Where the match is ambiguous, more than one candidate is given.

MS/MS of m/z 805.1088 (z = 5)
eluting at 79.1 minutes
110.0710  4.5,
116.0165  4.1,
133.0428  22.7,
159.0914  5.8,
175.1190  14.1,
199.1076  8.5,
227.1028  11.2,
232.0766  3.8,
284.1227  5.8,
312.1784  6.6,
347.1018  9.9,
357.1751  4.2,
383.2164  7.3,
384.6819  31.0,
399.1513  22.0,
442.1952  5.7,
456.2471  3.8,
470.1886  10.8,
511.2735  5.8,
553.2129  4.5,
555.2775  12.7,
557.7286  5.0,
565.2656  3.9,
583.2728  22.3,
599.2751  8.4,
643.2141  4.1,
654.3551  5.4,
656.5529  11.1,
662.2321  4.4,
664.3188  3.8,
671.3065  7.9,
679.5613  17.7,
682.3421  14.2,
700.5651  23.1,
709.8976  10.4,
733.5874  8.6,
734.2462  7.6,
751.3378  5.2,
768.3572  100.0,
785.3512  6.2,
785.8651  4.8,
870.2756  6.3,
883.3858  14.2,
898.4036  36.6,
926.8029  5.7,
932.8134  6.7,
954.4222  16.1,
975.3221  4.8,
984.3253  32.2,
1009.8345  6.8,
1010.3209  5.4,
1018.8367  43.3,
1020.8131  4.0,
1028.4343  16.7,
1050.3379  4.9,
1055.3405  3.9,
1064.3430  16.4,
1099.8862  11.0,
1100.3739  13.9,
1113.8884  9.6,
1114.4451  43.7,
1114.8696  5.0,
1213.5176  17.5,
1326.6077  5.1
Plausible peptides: {"GDGWHC[Carbamidomethyl]EC[Carbamidomethyl]SPGSC[Carbamidomethyl]GPGLDC[Carbamidomethyl]VPEGDALVC[Carbamidomethyl]ADPC[Carbamidomethyl]QAHR + a calcium ion in place of two protons (+37.947 Da) (site open)": "90%"}
What each peak is:
* 175.1190 = y1
* 312.1784 = y2
* 383.2164 = y3
* 511.2735 = y4
* 671.3065 = y5
* 768.3572 = y6
* 384.6819 = y6^2
* 883.3858 = y7
* 442.1952 = y7^2
* 954.4222 = y8
* 1114.4451 = y9
* 557.7286 = y9^2
* 1213.5176 = y10
* 1326.6077 = y11
* 785.3512 = y14^2
* 898.4036 = y16^2
* 599.2751 = y16^3
* 553.2129 = b5
* 870.2756 = b16^2
* 926.8029 = b17^2
* 984.3253 = b18^2
* 1064.3430 = b19^2
* 1113.8884 = b20^2
* 751.3378 = y6-17
* 975.3221 = b18-18^2
* 1055.3405 = b19-18^2
* 199.1076 = internal PE-28
* 227.1028 = internal PE
* 232.0766 = internal C[Carbamidomethyl]A
* 284.1227 = internal PEG
* 347.1018 = internal C[Carbamidomethyl]AD
* 357.1751 = internal GDAL
* 399.1513 = internal PEGD
* 470.1886 = internal PEGDA
* 583.2728 = internal PEGDAL
* 110.0710 = immonium H
* 133.0428 = immonium C(cam)
* 159.0914 = immonium W

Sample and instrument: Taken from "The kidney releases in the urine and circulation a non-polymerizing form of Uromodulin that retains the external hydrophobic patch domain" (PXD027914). The sample was taken from Homo sapiens. The sample: material: urine; method: Orbitrap Exploris 480, FAIMS 3 compensation voltages, 180 min gradient. Digestion protease: trypsin. Note that fragmentation was by HCD.